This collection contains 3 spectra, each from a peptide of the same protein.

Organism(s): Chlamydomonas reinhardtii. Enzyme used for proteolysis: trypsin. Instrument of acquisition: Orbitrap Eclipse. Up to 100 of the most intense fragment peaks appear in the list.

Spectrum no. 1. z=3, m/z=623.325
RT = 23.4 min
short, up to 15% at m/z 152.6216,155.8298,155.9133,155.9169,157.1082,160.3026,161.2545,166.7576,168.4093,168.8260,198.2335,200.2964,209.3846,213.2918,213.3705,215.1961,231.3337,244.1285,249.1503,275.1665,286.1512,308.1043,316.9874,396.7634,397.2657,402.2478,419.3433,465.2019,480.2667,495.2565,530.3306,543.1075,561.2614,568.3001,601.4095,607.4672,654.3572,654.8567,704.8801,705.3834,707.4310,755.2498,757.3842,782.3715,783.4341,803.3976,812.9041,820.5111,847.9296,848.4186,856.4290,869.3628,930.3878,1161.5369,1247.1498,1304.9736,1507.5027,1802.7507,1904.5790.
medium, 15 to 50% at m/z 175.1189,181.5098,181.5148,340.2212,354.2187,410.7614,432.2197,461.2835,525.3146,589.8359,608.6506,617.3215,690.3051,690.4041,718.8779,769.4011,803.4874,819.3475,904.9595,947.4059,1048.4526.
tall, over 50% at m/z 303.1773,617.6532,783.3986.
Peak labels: b2++ (157.1082), y1 (175.1189), b4++ (249.1503), y2-NH3 (286.1512), y2 (303.1773), b6++ (354.2187), b7-NH3++ (402.2478), b7++ (410.7614), y3 (432.2197), b8++ (461.2835), y7-H2O++ (465.2019), b4-NH3 (480.2667), b9++ (525.3146), y4 (561.2614), b10++ (589.8359), precursor-H2O+++ (617.3215), precursor-NH3+++ (617.6532), b11++ (654.3572), b11++ isotope (654.8567), y5 (690.3051), b6-NH3 (690.4041), b6 (707.4310), b12++ (718.8779), b13++ (783.3986), b7-NH3 (803.4874), y6 (819.3475), b7 (820.5111), y14++ (856.4290), y7-NH3 (930.3878), y7 (947.4059), y8 (1048.4526), y9 (1161.5369)
Rank 1: RRPSPLLTQEEEEQR
Confidence: secure
Not ruled out: none

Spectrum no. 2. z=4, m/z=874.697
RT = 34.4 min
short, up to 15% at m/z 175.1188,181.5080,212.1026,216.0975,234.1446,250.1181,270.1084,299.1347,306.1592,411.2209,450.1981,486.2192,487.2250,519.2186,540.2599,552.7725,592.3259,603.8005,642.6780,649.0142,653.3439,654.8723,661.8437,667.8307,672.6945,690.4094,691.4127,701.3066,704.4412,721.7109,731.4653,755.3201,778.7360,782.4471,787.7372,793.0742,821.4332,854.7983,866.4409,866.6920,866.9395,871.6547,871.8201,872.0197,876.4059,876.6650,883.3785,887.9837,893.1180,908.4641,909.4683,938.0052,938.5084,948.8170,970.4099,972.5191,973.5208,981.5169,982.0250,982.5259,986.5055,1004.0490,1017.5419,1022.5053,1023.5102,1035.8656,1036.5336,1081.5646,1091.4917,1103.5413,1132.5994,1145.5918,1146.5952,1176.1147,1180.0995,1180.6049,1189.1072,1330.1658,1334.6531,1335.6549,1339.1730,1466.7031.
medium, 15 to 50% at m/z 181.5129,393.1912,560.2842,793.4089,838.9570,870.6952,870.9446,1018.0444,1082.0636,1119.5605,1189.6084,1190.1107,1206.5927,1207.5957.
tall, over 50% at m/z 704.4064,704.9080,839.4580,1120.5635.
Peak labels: y1 (175.1188), PGD internal (270.1084), SPN internal (299.1347), y2 (306.1592), y3 (393.1912), y7++ (411.2209), PTSAE internal (486.2192), b4 (487.2250), y4 (540.2599), y10++ (560.2842), y11++ (603.8005), y5 (653.3439), b12++ (654.8723), y12++ (667.8307), b13++ (704.4064), b13++ isotope (704.9080), b23+++ (793.0742), b23+++ isotope (793.4089), y7 (821.4332), b16++ (838.9570), y8 (908.4641), y8 isotope (909.4683), b18++ (938.0052), b18++ isotope (938.5084), b19-H2O++ (972.5191), b19++ (981.5169), b19++ isotope (982.0250), b19++ 2nd isotope (982.5259), y9 (1022.5053), y9 isotope (1023.5102), b21++ (1081.5646), y10 (1119.5605), y10 isotope (1120.5635), b22++ (1145.5918), b23-H2O++ (1180.0995), b23-NH3++ (1180.6049), b23++ (1189.1072), y11 (1206.5927), y23++ (1207.5957), y12 (1334.6531)
Rank 1: RSQDALRPASLLVPGDPTSAEQSPNSPALFSMR
Confidence: secure
Not ruled out: none

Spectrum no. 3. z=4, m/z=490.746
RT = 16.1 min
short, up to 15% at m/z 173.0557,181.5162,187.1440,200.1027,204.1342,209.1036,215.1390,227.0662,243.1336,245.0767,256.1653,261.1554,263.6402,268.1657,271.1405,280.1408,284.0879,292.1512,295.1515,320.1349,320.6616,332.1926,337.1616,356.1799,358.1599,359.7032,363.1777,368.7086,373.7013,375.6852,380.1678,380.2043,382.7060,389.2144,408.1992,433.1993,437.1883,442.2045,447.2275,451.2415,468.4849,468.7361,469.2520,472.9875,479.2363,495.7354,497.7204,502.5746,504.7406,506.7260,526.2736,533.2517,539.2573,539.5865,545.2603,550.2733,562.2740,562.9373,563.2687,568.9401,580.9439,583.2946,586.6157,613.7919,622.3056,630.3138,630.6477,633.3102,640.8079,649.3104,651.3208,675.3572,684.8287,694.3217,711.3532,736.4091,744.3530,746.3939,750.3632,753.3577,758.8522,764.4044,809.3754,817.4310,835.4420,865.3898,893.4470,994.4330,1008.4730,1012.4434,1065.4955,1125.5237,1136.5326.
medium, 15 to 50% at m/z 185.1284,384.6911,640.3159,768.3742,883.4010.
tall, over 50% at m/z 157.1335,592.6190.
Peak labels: a2 (157.1335), DG internal (173.0557), b2 (185.1284), TL-CO internal (187.1440), AQ internal (200.1027), y2 (204.1342), HA internal (209.1036), TL internal (215.1390), ED-H2O internal (227.0662), LE internal (243.1336), ED internal (245.0767), b3 (256.1653), y3 (261.1554), y6++ (263.6402), AAQ internal (271.1405), HAA internal (280.1408), y7++ (292.1512), y8++ (320.6616), y4 (332.1926), AQH internal (337.1616), y9++ (356.1799), LED internal (358.1599), y10++ (384.6911), y5 (389.2144), AAQH internal (408.1992), y11-H2O++ (433.1993), y11++ (442.2045), y21++++ (472.9875), y12-H2O++ (497.7204), y17+++ (502.5746), y12++ (506.7260), y6 (526.2736), y18+++ (545.2603), y13++ (563.2687), y19+++ (568.9401), y7 (583.2946), y20+++ (592.6190), y14++ (613.7919), y21+++ (630.3138), y21+++ isotope (630.6477), y8 (640.3159), y15++ (649.3104), y16++ (684.8287), y9-NH3 (694.3217), y9 (711.3532), y17-H2O++ (744.3530), y17++ (753.3577), y10 (768.3742), b9-H2O (817.4310), b9 (835.4420), y11-H2O (865.3898), y11 (883.4010), y12-H2O (994.4330), y12 (1012.4434), y13 (1125.5237)
Rank 1: ALAAQHAATLEDGAGGHGAGGK
Confidence: secure
Not ruled out: none

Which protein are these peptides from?
Cyclic nucleotide-binding domain-containing protein (CHLRE_02g093850v5, A0A2K3E1G8).